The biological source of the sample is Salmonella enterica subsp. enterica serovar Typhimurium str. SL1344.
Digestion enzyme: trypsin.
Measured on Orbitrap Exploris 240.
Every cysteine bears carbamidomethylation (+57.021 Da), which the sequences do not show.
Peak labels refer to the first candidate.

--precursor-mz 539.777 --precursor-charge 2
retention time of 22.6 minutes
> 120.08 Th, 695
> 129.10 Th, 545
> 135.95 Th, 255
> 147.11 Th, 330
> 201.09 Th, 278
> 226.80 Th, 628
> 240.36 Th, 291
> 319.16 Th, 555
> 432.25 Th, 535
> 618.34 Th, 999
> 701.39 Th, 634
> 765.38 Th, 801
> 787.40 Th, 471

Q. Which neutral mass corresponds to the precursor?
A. With 1.00728 as the proton mass, (m/z − 1.00728) × 2 = 1077.539 Da.

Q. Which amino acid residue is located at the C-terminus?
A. That is lysine (K).

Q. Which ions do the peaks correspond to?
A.
- 147.11: y1 +K
- 319.16: y3 +GD
- 432.25: y4 +L
- 618.34: y6 +SV
- 765.38: y7 +M(+15.99)
- 201.09: b2 +EA
- 129.10: y1-H2O
- 701.39: y7-CH4SO

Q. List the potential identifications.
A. EALM(+15.99)SVLGDK (confidence 99%)

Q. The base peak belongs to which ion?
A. m/z 618.34 represents y6, namely the last 6 residues (SVLGDK), charge 1+.

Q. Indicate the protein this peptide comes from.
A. Protein translocase subunit SecD (secD, A0A0H3NDK6, Salmonella typhimurium), residues 89 to 98 (not unique: other genes encoding it, 4).

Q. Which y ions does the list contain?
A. y1, y3, y4, y6 and y7.

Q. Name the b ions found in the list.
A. b2.